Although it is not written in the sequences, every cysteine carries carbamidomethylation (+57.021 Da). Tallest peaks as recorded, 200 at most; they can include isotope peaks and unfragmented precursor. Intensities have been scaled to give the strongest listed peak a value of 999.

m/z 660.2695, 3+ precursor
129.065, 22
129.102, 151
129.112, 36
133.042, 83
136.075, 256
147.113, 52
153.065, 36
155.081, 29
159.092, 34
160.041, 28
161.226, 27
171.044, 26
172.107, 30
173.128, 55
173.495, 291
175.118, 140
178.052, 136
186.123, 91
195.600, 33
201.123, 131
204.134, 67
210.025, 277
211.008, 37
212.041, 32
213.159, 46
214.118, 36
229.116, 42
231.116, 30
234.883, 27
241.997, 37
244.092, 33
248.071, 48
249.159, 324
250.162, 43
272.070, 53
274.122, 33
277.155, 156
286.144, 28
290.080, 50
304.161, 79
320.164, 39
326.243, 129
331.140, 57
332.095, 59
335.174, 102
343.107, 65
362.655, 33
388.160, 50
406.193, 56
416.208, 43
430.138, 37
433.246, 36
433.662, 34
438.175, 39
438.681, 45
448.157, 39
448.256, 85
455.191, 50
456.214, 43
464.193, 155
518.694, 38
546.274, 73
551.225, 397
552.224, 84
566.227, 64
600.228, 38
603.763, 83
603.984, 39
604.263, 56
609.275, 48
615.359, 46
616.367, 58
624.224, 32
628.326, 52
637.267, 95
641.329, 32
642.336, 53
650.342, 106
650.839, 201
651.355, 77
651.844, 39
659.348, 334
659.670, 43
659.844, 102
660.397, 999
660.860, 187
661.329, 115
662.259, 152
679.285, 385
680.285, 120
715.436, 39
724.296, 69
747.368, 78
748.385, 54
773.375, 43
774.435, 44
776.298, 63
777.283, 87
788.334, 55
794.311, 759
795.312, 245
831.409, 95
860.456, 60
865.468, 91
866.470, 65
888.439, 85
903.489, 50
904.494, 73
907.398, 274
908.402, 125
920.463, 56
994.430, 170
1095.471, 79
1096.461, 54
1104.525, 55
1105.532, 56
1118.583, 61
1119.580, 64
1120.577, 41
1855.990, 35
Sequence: YLECASCTSLDQSCER (confident)
Mods: only the fixed ones | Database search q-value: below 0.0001 | Protein match: Urokinase plasminogen activator surface receptor (Plaur, P35456) | Taxon: Mus musculus | Residues the ladder does not order: Y1-L2
Labelled peaks:
| m/z | ion |
|---|---|
| 133.042 | immonium C(cam) |
| 136.075 | immonium Y |
| 173.128 | int SL-CO |
| 175.118 | y1 |
| 201.123 | int SL |
| 244.092 | int DQ |
| 248.071 | int SC |
| 249.159 | a2 |
| 250.162 | a2 M+1 |
| 272.070 | int EC-H2O |
| 277.155 | b2 |
| 290.080 | int EC |
| 304.161 | y2 |
| 331.140 | y5-H2O^2 |
| 406.193 | b3 |
| 464.193 | y3 |
| 551.225 | y4 |
| 552.224 | y4 M+1 |
| 566.227 | b4 |
| 637.267 | b5 |
| 662.259 | y5-NH3 |
| 679.285 | y5 |
| 680.285 | y5 M+1 |
| 724.296 | b6 |
| 776.298 | y6-H2O |
| 777.283 | y6-NH3 |
| 794.311 | y6 |
| 795.312 | y6 M+1 |
| 907.398 | y7 |
| 908.402 | y7 M+1 |
| 994.430 | y8 |
| 1095.471 | y9 |

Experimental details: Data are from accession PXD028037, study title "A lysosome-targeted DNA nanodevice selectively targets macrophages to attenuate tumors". The sample under study is from Mus musculus. The digesting enzyme was trypsin. Peptides were fragmented with HCD and the spectra were recorded on Orbitrap Fusion Lumos.